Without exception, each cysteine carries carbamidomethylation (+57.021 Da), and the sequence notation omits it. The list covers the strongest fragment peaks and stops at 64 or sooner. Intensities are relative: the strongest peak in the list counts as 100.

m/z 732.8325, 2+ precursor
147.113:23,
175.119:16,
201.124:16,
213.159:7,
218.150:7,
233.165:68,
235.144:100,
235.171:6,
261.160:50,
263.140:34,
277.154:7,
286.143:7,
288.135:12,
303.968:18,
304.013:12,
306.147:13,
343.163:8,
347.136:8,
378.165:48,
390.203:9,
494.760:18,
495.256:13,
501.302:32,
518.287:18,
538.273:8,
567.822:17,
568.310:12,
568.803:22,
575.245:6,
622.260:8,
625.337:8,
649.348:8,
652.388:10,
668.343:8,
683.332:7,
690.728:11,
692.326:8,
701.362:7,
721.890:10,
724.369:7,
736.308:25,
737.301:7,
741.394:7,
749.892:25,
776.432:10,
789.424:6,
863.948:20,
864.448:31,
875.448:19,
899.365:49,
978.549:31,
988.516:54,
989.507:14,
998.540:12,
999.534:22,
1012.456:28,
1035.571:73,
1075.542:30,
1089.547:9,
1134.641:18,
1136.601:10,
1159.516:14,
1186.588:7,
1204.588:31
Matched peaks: y1 175.119, b3-H2O 288.135, b3 306.147, y5 622.260, y6 736.308, y7 899.365, y8 1012.456, y9 1159.516
Possible peptides: {"FGTFLYNCESAR": "90%"}
PTMs: only the fixed ones; Theoretical neutral mass: 1463.6503 Da; Bonds covered: 6 of 11; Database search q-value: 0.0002; Source protein: Myotubularin (MTM1, A6QLT4); Protein positions: 475-486; Observed mass: 1463.650 Da
Apparently also in the isolation window: FLESPDFQPSVAK, charge 2, m/z 732.87; its peaks: y1 147.113, y2 218.150, b2 261.160, b3 390.203, y5 501.302, y7 776.432, y9 988.516, y10 1075.542, y11 1204.588

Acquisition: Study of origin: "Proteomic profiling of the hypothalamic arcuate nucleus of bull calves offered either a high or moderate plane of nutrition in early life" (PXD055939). The sample under study is from Bos taurus. Experimental condition: material: hypothalamic arcuate nucleus. Protein digestion was performed with trypsin. Mass spectrometer: Q Exactive HF. Fragmentation method: HCD.